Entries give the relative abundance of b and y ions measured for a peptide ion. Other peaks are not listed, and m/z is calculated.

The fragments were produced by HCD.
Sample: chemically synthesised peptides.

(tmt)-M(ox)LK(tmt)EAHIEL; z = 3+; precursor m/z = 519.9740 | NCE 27
BEGIN PEAKS
132.102(1) y1+
261.145(8) y2+
374.229(15) y3+
488.799(15) b4++
511.287(3) y4+
524.317(22) b5++
582.325(4) y5+
592.847(100) b6++
649.389(26) b7++
713.910(4) b8++
END PEAKS

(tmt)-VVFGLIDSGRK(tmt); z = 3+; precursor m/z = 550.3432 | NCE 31
BEGIN PEAKS
295.203(1) y3++
329.239(5) b1+
338.719(100) y4++
376.276(6) y1+
396.232(20) y5++
428.307(3) b2+
537.827(2) y8++
575.375(1) b3+
611.361(2) y9++
632.397(3) b4+
637.377(1) b10++
660.896(7) y10++
676.430(1) y4+
745.481(9) b5+
858.565(5) b6+
973.592(19) b7+
END PEAKS

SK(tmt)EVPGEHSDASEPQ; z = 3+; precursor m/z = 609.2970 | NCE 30
BEGIN PEAKS
147.076(16) y1+
244.129(100) y2+
445.297(4) b2+
547.296(9) b8++
574.340(17) b3+
590.812(7) b9++
648.325(21) b10++
673.408(24) b4+
683.844(35) b11++
727.360(15) b12++
791.881(52) b13++
956.525(10) b7+
1153.476(2) y11+
END PEAKS

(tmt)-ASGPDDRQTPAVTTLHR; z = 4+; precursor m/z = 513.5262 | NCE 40
BEGIN PEAKS
156.593(4) y2++
175.119(50) y1+
213.135(3) y3++
263.658(4) y4++
301.207(13) b1+
312.178(38) y2+
314.182(5) y5++
388.239(14) b2+
425.262(40) y3+
427.246(3) y11+++
445.261(38) b3+
464.738(22) b7++
526.310(60) y4+
528.767(34) b8++
536.281(1) y14+++
579.291(86) b9++
627.357(88) y5+
627.817(14) b10++
657.341(42) b5+
663.336(100) b11++
712.870(12) b12++
726.426(16) y6+
755.392(2) y13++
763.394(2) b13++
772.367(13) b6+
797.463(7) y7+
END PEAKS

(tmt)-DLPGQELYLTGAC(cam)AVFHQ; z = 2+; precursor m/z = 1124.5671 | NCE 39
BEGIN PEAKS
147.076(12) y1+
284.135(53) y2+
345.197(100) b1+
431.204(16) y3+
458.281(55) b2+
530.272(3) y4+
555.334(5) b3+
601.309(3) y5+
612.355(10) b4+
740.414(21) b5+
761.340(3) y6+
869.457(57) b6+
889.398(2) y8+
982.541(46) b7+
990.446(2) y9+
1145.604(30) b8+
1258.688(10) b9+
1359.736(4) b10+
1416.757(2) b11+
1487.794(2) b12+
1647.825(1) b13+
1718.862(1) b14+
END PEAKS